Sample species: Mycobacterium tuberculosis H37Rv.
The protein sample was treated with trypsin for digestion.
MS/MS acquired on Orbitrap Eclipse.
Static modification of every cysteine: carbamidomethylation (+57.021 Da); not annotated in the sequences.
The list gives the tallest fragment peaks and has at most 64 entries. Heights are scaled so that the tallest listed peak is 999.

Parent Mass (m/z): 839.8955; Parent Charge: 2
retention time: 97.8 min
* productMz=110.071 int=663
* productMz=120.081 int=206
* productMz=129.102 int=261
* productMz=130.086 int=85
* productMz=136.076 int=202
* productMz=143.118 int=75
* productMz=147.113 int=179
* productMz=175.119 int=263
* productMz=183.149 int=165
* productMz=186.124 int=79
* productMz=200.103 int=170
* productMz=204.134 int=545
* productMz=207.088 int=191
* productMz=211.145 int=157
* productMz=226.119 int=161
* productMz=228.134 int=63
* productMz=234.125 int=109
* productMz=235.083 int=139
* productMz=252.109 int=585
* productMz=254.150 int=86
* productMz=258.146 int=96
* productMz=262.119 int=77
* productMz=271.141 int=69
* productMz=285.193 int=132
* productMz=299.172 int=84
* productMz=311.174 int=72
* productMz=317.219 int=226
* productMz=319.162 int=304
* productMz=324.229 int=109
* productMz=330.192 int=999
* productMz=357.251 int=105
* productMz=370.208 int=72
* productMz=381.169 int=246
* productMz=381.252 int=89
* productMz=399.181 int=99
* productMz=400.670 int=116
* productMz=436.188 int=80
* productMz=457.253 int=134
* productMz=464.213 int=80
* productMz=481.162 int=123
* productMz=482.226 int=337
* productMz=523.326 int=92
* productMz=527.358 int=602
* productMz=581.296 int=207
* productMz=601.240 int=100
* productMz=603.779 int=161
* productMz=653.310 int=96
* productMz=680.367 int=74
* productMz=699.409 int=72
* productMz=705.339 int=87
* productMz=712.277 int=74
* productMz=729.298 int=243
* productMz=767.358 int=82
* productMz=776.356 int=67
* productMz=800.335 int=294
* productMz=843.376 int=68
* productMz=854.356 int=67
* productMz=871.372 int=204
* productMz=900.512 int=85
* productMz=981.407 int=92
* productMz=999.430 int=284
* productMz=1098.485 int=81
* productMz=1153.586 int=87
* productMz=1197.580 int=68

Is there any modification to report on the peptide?
No reportable modification.

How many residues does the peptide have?
16 amino acid residues.

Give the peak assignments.
| m/z | ion |
|---|---|
| 110.07 | imm H |
| 120.08 | imm F |
| 129.10 | y_1-H2O |
| 130.09 | y_1-NH3 |
| 136.08 | imm Y |
| 147.11 | y_1 |
| 186.12 | y_2-H2O |
| 200.10 | int. AQ |
| 204.13 | y_2 |
| 228.13 | int. QV |
| 234.13 | int. NF-CO |
| 235.08 | b_2-NH3 |
| 252.11 | b_2 |
| 262.12 | int. NF |
| 271.14 | int. AAQ |
| 299.17 | int. AQV |
| 319.16 | y_3 |
| 370.21 | int. AAQV |
| 381.17 | b_3-H2O |
| 399.18 | b_3 |
| 400.67 | b_8²⁺ |
| 436.19 | b_9²⁺ |
| 464.21 | y_4-H2O |
| 482.23 | y_4 |
| 581.30 | y_5 |
| 601.24 | b_5 |
| 680.37 | y_6 |
| 705.34 | y_14-H2O²⁺ |
| 712.28 | b_7-NH3 |
| 729.30 | b_7 |
| 800.34 | b_8 |
| 843.38 | a_9 |
| 854.36 | b_9-NH3 |
| 871.37 | b_9 |
| 981.41 | b_10-H2O |
| 999.43 | b_10 |
| 1098.49 | b_11 |
| 1197.58 | b_12 |

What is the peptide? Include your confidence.
HNFSDGAAAQVVYDGK - 0.99

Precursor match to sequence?
Expected m/z 839.8946; deviation +1.0 ppm.